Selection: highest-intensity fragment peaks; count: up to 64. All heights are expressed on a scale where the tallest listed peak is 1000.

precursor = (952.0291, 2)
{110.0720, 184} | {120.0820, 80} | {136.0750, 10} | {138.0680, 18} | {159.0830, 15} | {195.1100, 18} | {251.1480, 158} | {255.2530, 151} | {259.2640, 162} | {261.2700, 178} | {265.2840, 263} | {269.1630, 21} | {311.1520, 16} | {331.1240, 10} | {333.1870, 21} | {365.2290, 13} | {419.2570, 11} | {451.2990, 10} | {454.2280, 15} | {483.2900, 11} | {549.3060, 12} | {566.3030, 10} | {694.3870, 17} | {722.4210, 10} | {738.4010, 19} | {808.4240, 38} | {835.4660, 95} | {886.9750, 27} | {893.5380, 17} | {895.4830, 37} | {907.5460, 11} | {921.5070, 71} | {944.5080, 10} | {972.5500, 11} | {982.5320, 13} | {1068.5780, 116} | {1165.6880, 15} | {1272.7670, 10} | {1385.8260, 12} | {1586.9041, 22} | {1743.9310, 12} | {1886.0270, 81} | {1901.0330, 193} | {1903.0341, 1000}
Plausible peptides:
#1 [TMTpro]-NFQNIFPPSATLHL - 0.99
Modified residues: a TMTpro tag on the N-terminus | Calculated mass: 1902.0324 Da | Mass error: +5.9 ppm | Explained intensity: 57% | Measured neutral mass: 1902.044 Da | Specificity: one end was not made by the enzyme | Residues whose order the peaks leave open: F2-Q3, P7-A10, T11-L12, H13-L14
Fragment annotation:
mz,ion
1903.0341,precursor
110.0720,H immonium
251.1480,y(2)-18
1068.5780,b(6)
835.4660,y(8)
120.0820,F immonium
921.5070,b(5)
808.4240,b(4)
269.1630,y(2)
694.3870,b(3)
454.2280,internal-PPSAT
982.5320,y(9)
483.2900,y(4)
419.2570,b(1)

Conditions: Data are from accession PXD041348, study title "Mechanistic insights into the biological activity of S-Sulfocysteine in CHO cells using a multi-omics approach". Material from Cricetulus griseus was analysed. Sample details: run type: fraction series; strain: CHO-K1 GS; material: cells; extract: tryptic peptides, high pH reversed-phase fraction; fraction: fraction 4. Protein digestion was performed with trypsin. Instrument of acquisition: timsTOF Pro.